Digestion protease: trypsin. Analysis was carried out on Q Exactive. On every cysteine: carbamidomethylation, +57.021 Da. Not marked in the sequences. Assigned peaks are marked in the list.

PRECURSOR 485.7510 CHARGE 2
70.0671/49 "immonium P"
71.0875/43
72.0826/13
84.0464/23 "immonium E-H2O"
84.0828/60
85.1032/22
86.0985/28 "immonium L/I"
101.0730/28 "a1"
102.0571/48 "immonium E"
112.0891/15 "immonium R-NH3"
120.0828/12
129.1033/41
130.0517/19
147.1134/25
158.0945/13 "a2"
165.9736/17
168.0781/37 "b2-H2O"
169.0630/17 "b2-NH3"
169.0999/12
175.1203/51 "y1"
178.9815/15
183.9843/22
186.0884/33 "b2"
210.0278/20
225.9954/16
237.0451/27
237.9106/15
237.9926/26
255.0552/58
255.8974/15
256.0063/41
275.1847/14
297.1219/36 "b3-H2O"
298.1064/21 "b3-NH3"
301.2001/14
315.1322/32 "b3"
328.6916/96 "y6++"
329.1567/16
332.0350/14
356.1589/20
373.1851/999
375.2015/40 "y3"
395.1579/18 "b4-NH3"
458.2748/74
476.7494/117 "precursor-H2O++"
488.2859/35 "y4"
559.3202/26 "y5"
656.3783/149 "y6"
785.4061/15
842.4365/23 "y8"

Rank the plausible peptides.
QGEPALAER
Posterior probability: 0.99

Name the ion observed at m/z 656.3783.
At m/z 656.3783: y6, corresponding to the last 6 residues (PALAER), charge 1+.

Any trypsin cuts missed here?
None.